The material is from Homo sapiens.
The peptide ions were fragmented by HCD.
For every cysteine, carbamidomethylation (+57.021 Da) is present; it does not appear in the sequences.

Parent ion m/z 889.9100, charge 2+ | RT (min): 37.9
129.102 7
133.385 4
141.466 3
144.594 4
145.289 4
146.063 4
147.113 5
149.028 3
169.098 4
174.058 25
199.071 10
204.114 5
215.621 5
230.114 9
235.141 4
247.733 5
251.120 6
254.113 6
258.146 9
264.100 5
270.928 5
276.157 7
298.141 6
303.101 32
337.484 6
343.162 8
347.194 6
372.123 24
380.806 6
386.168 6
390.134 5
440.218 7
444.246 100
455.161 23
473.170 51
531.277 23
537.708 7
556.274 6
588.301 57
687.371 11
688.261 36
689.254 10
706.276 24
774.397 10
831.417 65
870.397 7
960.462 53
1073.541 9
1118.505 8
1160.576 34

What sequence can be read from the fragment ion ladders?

Neutral mass 1777.805 Da (precursor m/z 889.9100, 2+).

y ladder (C-terminus first), start = water + proton (19.018):
y1 147.113: +128.095 = K
y2 276.157: +129.044 = E
y3 347.194: +71.037 = A
y4 444.246: +97.052 = P
y5 531.277: +87.031 = S
y6 588.301: +57.024 = G
y7 687.371: +99.070 = V
y8 774.397: +87.026 = S
y9 831.417: +57.020 = G
y10 960.462: +129.045 = E
y11 1073.541: +113.079 = L/I
y12 1160.576: +87.035 = S
Whole peptide (MH+) minus the last y ion: 618.24 = a gap (residues unknown)

b series read N-terminus first; origin at a proton (1.007):
b1 174.058: +173.051 = M with the terminal +42.01
b2 303.101: +129.043 = E
b3 390.134: +87.033 = S
b? 706.276: +316.142 = possibly C(+57.02) + R (order not shown)

From b 390.134, y 1160.576 and the neutral mass: 229.11 = possibly Q + T (order not shown)

Combined: [Acetyl]-MES[229.11]SLEGSVGSPAEK. These steps give only the mass of each gap. L = Leu or Ile.

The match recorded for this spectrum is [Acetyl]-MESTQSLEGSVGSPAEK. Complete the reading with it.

229.11 Da is TQ, whose residues add up to 229.106.
Total: 1777.804 Da calculated, 1777.805 Da from the precursor.

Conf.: 99%
Assignments: 129.102: y1-H2O+; 146.063: a1+; 147.113: y1+; 169.098: internal PA; 174.058: b1+; 230.114: internal TQ; 258.146: y2-H2O+; 276.157: y2+; 298.141: internal PAE; 303.101: b2+; 347.194: y3+; 372.123: b3-H2O+; 390.134: b3+; 444.246: y4+; 473.170: b4-H2O+; 531.277: y5+; 588.301: y6+; 687.371: y7+; 688.261: b6-H2O+; 689.254: b6-NH3+; 706.276: b6+; 774.397: y8+; 831.417: y9+; 960.462: y10+; 1073.541: y11+; 1160.576: y12+